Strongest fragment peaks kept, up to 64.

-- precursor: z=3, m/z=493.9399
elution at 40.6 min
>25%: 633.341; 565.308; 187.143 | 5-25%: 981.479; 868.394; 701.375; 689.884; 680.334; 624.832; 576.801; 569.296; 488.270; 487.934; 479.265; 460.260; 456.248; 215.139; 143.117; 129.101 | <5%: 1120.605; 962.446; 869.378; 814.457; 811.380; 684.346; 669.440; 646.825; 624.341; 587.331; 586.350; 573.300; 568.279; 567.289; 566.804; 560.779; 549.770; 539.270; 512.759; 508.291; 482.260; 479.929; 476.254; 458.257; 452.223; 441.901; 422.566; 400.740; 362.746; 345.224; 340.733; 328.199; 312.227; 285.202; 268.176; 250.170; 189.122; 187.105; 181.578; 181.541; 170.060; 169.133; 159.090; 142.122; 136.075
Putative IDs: {"TLKRLGMDGYRGI": 0.99}
Formula: C64H110N20O18S
Cleavages seen: 11 of 12
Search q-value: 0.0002
Species: Homo sapiens
Order not shown by the fragments: G12-I13
Fragment ions:
- 189.122: y2
- 345.224: y3
- 508.291: y4
- 565.308: y5
- 680.334: y6
- 811.380: y7
- 868.394: y8
- 981.479: y9
- 569.296: y10²⁺
- 633.341: y11²⁺
- 422.566: y11³⁺
- 689.884: y12²⁺
- 460.260: y12³⁺
- 215.139: b2
- 250.170: b4²⁺
- 669.440: b6
- 400.740: b7²⁺
- 458.257: b8²⁺
- 328.199: y3-NH3
- 560.779: y10-NH3²⁺
- 624.341: y11-H2O²⁺
- 624.832: y11-NH3²⁺
- 187.143: a2
- 487.934: prec-H2O³⁺
- 488.270: prec-NH3³⁺
- 285.202: KR internal
- 136.075: imm(Y)

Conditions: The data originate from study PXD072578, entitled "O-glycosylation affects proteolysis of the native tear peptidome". Species of origin: Homo sapiens. Sample conditions: material: tear fluid; extract: endogenous peptides (10 kDa filtrate). A protease was not used on the sample before the peptides were measured. For these measurements the instrument was Orbitrap Eclipse and fragmentation was done by HCD.